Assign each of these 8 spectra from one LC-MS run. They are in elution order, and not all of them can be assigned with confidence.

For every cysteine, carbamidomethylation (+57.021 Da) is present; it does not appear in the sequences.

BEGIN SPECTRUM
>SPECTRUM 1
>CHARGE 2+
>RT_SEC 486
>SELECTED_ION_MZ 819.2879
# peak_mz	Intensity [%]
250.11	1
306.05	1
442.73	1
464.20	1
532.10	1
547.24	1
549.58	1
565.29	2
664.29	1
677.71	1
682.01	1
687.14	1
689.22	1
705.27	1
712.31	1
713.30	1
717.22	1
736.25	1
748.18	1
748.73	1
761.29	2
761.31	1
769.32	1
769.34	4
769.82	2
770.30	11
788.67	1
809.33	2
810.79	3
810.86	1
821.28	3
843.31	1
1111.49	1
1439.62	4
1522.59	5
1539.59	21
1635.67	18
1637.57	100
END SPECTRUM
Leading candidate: not identified

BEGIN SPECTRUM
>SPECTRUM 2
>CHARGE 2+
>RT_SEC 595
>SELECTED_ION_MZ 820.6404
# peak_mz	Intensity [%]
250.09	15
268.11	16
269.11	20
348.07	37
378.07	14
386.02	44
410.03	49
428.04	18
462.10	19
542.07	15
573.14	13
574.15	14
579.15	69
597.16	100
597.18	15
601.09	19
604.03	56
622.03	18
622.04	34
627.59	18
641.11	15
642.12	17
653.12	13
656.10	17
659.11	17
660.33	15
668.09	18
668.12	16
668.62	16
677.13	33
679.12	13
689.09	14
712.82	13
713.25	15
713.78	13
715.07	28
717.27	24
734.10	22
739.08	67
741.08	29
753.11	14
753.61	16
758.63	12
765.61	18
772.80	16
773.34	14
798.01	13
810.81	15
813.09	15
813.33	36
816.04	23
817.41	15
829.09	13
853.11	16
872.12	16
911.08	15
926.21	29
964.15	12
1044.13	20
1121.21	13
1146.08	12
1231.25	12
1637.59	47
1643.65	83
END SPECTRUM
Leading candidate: unassigned

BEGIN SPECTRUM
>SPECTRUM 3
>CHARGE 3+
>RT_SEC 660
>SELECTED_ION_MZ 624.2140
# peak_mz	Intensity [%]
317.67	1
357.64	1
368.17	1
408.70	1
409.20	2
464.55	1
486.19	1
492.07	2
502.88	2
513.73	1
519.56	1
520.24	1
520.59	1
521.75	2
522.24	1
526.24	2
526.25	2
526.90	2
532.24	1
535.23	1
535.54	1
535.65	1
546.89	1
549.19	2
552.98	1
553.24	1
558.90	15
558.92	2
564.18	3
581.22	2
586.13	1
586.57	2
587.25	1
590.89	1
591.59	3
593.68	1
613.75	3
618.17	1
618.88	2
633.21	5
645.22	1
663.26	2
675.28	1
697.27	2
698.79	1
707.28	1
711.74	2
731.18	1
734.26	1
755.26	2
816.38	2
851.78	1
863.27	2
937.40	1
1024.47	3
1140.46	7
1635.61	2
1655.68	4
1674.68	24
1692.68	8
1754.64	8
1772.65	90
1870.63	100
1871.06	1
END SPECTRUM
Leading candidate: none found

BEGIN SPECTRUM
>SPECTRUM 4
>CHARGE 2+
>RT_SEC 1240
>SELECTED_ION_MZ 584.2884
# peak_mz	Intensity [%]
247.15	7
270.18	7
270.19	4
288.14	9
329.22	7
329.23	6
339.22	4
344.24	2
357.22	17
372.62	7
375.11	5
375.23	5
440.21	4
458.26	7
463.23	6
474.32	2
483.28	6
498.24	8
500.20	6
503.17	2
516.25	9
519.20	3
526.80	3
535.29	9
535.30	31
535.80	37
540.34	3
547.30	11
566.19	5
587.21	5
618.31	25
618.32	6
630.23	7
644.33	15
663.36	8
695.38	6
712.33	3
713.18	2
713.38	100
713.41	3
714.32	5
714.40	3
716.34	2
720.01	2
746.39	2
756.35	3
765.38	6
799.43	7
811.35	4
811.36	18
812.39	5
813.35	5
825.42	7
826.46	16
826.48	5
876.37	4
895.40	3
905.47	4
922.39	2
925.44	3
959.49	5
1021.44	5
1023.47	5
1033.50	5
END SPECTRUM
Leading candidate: DKLPS(ph)TAEVK (prob. 90%) or DKLPST(ph)AEVK (prob. 5%)
Explained intensity: 48% | Protein: Nuclear factor NF-kappa-B p100 subunit (NFKB2, Q00653) | Organism: Homo sapiens
Labelled peaks, taking the likeliest candidate:
375.23,y3
547.30,y5
714.32,y6
811.36,y7
357.22,b3
922.39,b8
1021.44,b9
713.38,y7-H3PO4
826.46,y8-H3PO4
695.38,b7-H3PO4
329.22,a3
535.30,prec-H3PO4^2+
535.80,prec-H3PO4^2+ isotope

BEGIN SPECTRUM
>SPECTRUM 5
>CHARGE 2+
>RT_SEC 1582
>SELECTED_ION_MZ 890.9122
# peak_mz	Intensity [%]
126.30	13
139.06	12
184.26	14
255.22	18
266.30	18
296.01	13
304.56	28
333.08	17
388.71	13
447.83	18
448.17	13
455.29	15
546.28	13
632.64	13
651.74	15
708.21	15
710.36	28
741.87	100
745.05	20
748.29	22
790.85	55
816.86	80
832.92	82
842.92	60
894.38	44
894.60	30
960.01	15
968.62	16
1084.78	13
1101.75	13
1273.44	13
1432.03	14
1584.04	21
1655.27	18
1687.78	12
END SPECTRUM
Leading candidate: QFNRQRGVS(ph)HAMGGR (prob. 60%)
Labelled peaks:
894.38,y8
546.28,b4

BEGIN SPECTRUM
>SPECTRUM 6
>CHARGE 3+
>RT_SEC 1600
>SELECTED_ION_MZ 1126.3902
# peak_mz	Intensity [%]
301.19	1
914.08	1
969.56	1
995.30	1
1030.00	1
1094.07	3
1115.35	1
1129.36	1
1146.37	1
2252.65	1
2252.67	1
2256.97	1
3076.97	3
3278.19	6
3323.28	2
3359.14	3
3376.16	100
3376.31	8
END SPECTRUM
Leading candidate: not identified

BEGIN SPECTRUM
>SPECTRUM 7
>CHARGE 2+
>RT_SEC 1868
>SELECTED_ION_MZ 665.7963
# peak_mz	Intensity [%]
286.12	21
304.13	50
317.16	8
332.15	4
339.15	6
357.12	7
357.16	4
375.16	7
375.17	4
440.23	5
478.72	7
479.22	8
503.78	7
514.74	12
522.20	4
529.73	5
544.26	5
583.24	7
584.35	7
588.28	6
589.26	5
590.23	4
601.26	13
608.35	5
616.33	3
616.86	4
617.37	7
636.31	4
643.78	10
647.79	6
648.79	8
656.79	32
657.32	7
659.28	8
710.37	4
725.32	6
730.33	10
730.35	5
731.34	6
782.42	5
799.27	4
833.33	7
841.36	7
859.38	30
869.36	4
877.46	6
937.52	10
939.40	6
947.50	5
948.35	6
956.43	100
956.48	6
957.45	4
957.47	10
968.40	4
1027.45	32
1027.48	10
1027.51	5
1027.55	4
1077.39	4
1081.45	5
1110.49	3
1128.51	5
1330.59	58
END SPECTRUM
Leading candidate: not identified

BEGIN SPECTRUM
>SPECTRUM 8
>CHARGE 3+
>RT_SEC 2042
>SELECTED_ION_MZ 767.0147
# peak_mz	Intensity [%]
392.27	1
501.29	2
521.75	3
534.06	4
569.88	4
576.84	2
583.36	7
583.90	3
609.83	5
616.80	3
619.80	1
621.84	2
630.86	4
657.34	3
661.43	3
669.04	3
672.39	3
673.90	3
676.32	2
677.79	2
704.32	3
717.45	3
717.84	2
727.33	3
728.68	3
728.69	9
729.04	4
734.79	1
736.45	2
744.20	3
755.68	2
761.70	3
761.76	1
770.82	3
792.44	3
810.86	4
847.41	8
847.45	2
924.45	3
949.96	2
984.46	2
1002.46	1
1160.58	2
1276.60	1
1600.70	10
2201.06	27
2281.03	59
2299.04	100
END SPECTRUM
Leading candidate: no reliable match

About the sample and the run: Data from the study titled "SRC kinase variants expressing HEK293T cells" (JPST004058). The sample analysed here came from Homo sapiens. The sample: strain: HEK293T; material: cell lysate; extract: TiO2 phosphopeptide enrichment. Digestion enzyme: trypsin.